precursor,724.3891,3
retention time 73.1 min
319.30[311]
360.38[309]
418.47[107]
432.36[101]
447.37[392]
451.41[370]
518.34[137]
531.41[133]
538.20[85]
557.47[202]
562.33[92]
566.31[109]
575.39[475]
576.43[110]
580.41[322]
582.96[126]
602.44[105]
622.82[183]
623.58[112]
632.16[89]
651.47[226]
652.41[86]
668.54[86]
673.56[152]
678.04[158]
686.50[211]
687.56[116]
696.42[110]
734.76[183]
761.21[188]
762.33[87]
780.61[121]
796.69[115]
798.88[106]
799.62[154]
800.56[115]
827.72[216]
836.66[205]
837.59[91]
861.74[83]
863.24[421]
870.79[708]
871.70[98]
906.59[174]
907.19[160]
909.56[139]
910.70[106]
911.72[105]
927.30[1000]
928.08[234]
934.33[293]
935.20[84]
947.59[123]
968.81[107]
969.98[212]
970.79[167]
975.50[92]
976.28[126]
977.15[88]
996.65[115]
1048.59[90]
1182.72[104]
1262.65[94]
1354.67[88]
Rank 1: [+304.2054]-GFQYFTTLEEAEK[+304.2054]
Probability correct: 0.90
Competing matches: none close
Mods: an iTRAQ 8-plex tag on the N-terminus and an iTRAQ 8-plex tag on K13
Formula: C86[13C]14H151N21[15N]2O30
Calculated mass: 2170.1408 Da
Share of listed intensity explained: 27%
From protein: Sodium-independent sulfate anion transporter (Slc26a11, F1M067)
Residues: 549-561
Measured neutral mass: 2170.145 Da
Peak assignments:
y1 451.41
y2 580.41
y3 651.47
y4 780.61
y5 909.56
y9^2+ 686.50
b3^2+ 319.30
b5 947.59
b6 1048.59
b7^2+ 575.39
b8 1262.65
b8^2+ 632.16
b9^2+ 696.42
b10^2+ 761.21
b11^2+ 796.69
y7^2+ or y2-H2O 562.33
y3 iso1 652.41

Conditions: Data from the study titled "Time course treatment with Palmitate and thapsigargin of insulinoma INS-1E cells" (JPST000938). This one is from Rattus rattus. Sample conditions: material: INS-1E insulinoma cells; strain: INS-1E. Cleaved with trypsin. The measurements used LTQ Orbitrap Velos as the mass spectrometer and CID for fragmentation. Expect fragment mass errors of up to 0.5 m/z.